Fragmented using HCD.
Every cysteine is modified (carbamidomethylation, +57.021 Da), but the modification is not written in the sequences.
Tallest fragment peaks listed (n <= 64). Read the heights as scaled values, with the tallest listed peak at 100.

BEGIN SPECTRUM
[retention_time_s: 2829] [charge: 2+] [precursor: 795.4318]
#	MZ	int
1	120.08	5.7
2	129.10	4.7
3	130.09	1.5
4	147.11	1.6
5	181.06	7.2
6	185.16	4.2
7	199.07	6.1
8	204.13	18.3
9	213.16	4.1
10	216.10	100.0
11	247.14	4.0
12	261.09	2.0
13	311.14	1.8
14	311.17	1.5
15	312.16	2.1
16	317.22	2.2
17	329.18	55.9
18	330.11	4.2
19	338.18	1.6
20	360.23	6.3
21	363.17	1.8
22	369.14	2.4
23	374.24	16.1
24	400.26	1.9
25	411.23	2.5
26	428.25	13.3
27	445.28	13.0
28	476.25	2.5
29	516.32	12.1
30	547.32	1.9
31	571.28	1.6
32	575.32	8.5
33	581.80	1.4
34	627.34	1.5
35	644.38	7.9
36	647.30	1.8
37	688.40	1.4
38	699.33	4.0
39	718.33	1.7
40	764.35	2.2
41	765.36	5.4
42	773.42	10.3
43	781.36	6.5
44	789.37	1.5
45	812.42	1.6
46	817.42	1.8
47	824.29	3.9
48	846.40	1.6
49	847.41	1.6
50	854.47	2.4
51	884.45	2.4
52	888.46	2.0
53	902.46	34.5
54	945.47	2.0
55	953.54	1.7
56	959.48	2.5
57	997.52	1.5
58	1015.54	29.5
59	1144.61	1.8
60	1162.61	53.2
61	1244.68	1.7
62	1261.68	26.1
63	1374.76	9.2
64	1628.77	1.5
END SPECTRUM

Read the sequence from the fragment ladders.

Precursor m/z 795.4318, charge 2+, neutral mass 1588.849 Da.

y ladder, starting at 19.018 for water plus a proton, read from the C-terminus:
y1 147.11: +128.09 = K
y2 204.13: +57.02 = G
y3 317.22: +113.09 = L/I
y4 374.24: +57.02 = G
y5 445.28: +71.04 = A
y6 516.32: +71.04 = A
y7 644.38: +128.06 = Q
y8 773.42: +129.04 = E
y9 902.46: +129.04 = E
y10 1015.54: +113.08 = L/I
y11 1162.61: +147.07 = F
y12 1261.68: +99.07 = V
y13 1374.76: +113.08 = L/I
Subtract the last y ion from the whole peptide (MH+): 215.10 = possibly N + T, or Q + S

For the b series, read from the N-terminus and start from a proton (1.007):
b2 216.10: +215.09 = possibly N + T, or Q + S
b3 329.18: +113.08 = L/I
b4 428.25: +99.07 = V
b5 575.32: +147.07 = F

What the steps support is [215.09 Da]LVFLEEQAAGLGK; they leave the rest open. I and L are not distinguished.

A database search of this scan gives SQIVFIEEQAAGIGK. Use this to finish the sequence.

Gap 215.09 -> SQ (215.091)
Peptide mass: 1588.846 Da (calculated).

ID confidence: 0.99
Annotated peaks: F immonium (120.08) | y1-H2O (129.10) | y1-NH3 (130.09) | y1 (147.11) | IV-CO internal (185.16) | b2-NH3 (199.07) | y2 (204.13) | IV internal (213.16) | b2 (216.10) | VF internal (247.14) | b3-H2O (311.17) | b3-NH3 (312.16) | y3 (317.22) | b3 (329.18) | IVF internal (360.23) | y4 (374.24) | a4 (400.26) | b4-NH3 (411.23) | b4 (428.25) | y5 (445.28) | y6 (516.32) | a5 (547.32) | b5 (575.32) | y11 2+ (581.80) | y7-NH3 (627.34) | y7 (644.38) | y8 (773.42) | y9-H2O (884.45) | y9 (902.46) | y10 (1015.54) | y11-H2O (1144.61) | y11 (1162.61) | y12 (1261.68) | y13 (1374.76)